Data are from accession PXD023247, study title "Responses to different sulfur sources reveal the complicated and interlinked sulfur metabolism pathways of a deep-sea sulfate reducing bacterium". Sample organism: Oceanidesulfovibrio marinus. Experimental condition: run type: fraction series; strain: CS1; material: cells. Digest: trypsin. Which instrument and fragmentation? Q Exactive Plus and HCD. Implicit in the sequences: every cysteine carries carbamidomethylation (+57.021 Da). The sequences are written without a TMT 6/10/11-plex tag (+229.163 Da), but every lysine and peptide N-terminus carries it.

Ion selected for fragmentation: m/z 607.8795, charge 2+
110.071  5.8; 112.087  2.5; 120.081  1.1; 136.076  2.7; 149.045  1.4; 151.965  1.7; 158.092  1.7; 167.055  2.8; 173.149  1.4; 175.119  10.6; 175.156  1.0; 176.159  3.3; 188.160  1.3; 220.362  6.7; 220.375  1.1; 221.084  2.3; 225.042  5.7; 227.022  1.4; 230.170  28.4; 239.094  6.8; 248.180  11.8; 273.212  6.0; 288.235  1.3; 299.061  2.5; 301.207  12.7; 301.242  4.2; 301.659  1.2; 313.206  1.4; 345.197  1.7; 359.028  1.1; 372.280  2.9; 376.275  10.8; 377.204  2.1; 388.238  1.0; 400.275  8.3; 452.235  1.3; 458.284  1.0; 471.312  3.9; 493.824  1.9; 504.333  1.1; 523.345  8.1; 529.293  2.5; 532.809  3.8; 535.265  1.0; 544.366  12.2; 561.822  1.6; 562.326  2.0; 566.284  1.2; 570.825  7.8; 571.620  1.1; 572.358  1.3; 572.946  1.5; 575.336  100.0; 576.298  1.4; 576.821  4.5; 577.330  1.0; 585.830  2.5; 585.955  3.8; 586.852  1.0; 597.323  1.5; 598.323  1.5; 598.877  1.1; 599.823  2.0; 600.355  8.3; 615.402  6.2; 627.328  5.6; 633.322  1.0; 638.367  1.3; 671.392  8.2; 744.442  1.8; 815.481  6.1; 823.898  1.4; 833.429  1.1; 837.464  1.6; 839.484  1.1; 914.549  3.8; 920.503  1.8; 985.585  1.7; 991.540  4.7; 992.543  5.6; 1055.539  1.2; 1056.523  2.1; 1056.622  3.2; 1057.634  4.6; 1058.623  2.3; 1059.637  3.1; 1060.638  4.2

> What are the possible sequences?
AVAEAPAK (confident)

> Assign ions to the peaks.
230.170 whole tag, 273.212 a1, 301.207 b1, 372.280 a2, 376.275 y1, 400.275 b2, 471.312 b3, 544.366 y3, 572.358 a4, 598.877 precursor-18^2, 600.355 b4, 615.402 y4, 671.392 b5, 744.442 y5, 815.481 y6, 839.484 b7, 914.549 y7

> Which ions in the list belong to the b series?
b1, b2, b3, b4, b5 and b7.

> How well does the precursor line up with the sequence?
A theoretical m/z of 607.8791 puts the error at +0.7 ppm.

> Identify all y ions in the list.
y1, y3, y4, y5, y6 and y7.